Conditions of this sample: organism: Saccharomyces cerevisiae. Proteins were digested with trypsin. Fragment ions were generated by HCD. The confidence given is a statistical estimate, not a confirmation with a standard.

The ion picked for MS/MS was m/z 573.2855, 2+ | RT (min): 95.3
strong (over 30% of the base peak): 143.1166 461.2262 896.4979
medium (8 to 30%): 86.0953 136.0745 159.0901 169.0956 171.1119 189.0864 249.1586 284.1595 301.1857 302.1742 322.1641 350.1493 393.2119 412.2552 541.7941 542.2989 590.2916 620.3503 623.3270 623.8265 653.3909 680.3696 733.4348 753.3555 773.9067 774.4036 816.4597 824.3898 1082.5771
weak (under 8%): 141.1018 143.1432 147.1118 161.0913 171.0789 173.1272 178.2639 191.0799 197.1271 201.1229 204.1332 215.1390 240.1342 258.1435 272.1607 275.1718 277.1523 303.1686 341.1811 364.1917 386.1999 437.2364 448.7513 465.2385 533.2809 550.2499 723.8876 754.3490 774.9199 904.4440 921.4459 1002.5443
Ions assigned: Imm-L/I = 86.0953, Imm-Y = 136.0745, y1 = 147.1118, Imm-W = 159.0901, a2 = 197.1271, y2-NH3 = 258.1435, y2 = 275.1718, y3-H2O = 386.1999, b4 = 393.2119, y7^2 = 461.2262, y4 = 590.2916, y5 = 753.3555, y6 = 824.3898, y7 = 921.4459
Ranking:
1. [Gln->pyro-Glu]-QLPAYWEQK [firm, 99%]
Calculated monoisotopic mass: 1144.5553 Da
Precursor mass error: +1.0 ppm
Backbone bonds with an ion: 6 of 8
Precursor neutral mass: 1144.556 Da
Stretches of unproven order: Q1-L2, W6-E7